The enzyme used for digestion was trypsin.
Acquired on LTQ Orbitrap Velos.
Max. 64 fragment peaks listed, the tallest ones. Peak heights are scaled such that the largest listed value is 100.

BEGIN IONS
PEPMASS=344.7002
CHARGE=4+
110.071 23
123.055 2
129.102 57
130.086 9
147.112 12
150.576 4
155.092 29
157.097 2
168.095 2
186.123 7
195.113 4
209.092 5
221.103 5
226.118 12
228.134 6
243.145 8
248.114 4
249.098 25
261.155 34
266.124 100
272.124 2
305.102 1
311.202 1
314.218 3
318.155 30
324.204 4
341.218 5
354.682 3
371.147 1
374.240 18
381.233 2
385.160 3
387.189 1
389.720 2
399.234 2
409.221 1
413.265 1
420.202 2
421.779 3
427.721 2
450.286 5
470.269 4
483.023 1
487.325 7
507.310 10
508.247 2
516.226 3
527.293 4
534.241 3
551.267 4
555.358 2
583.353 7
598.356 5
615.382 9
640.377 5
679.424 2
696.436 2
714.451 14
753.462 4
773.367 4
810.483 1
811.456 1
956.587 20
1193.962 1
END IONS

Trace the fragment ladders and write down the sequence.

For precursor m/z 344.7002 and charge 4+: neutral mass 1374.772 Da.

y-ion series, C-terminus onward, starting at 19.018 (water plus a proton):
y1 147.112: +128.094 = K
y2 261.155: +114.043 = N
y3 374.240: +113.085 = L/I
y4 487.325: +113.085 = L/I
y5 615.382: +128.057 = Q
y6 714.451: +99.069 = V
y ion 956.587: +242.136 = a mass that would fit E + L/I, or K + N
Gap between the last y ion and the whole peptide (MH+): 419.19 = a stretch that the mass alone does not identify

Stepping through the b ions from the N-terminus, beginning from a proton (1.007):
b2 266.124: +265.117 = a mass that would fit H + Q
b4 420.202: +154.078 = a mass that would fit G + P
b ion 534.241: +114.039 = possibly N, or G + G

From b 534.241, y 714.451 and the neutral mass: 128.09 = K

So far the sequence reads <gap 265.117><gap 154.078><gap 114.039>KVQLLNK, with masses in place of the unread parts. Each L may be isoleucine.

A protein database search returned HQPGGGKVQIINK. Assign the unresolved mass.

- HQ: calculated 265.117, observed 265.117
- PG: calculated 154.074, observed 154.078
- GG: calculated 114.043, observed 114.039
The peptide's calculated mass is 1374.773 Da.

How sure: 0.99
Ions assigned: 110.07 [imm(H)]; 129.10 [y1-18]; 130.09 [y1-17]; 147.11 [y1]; 186.12 [internal GK]; 226.12 [internal QP]; 228.13 [internal VQ]; 243.15 [y2-18]; 248.11 [b2-18]; 249.10 [b2-17]; 261.16 [y2]; 266.12 [b2]; 341.22 [internal VQI]; 374.24 [y3]; 413.27 [y7-17(2+)]; 420.20 [b4]; 421.78 [y7(2+)]; 450.29 [y8(2+)]; 487.33 [y4]; 507.31 [y10(2+)]; 516.23 [b6-18]; 534.24 [b6]; 598.36 [y5-17]; 615.38 [y5]; 714.45 [y6]; 956.59 [y9]